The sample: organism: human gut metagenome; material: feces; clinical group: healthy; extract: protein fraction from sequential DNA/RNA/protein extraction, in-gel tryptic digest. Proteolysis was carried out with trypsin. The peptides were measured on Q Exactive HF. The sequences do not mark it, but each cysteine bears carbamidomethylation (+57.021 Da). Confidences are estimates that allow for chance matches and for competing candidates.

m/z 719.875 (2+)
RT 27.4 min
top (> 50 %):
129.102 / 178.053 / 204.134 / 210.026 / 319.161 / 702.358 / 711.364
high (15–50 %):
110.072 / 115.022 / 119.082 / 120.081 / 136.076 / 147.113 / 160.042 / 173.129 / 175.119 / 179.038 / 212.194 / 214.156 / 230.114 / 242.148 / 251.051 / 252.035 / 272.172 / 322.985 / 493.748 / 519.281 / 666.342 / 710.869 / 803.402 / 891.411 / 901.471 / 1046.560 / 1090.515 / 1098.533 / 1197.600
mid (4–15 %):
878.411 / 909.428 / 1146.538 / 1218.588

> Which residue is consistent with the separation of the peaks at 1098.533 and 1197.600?
Observed 99.067, residue mass 99.068, matched to valine (V).

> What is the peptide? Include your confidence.
QLVSHAHFTVN[Deamidated]GK
How sure: 0.99
Also possible: none

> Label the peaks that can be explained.
147.113 -> y1, 204.134 -> y2, 319.161 -> y3, 519.281 -> y5, 666.342 -> y6, 803.402 -> y7, 1098.533 -> y10, 1197.600 -> y11, 242.148 -> b2, 129.102 -> y1-H2O, 1218.588 -> b11-NH3, 214.156 -> a2, 710.869 -> parent-H2O++, 711.364 -> parent-NH3++, 110.072 -> imm H, 120.081 -> imm F

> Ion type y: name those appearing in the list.
y1, y2, y3, y5, y6, y7, y10 and y11.

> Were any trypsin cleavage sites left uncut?
Missed sites: 0.

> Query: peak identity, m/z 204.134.
The peak at m/z 204.134 is assigned to y2, which represents the last 2 residues (GK), charge 1+.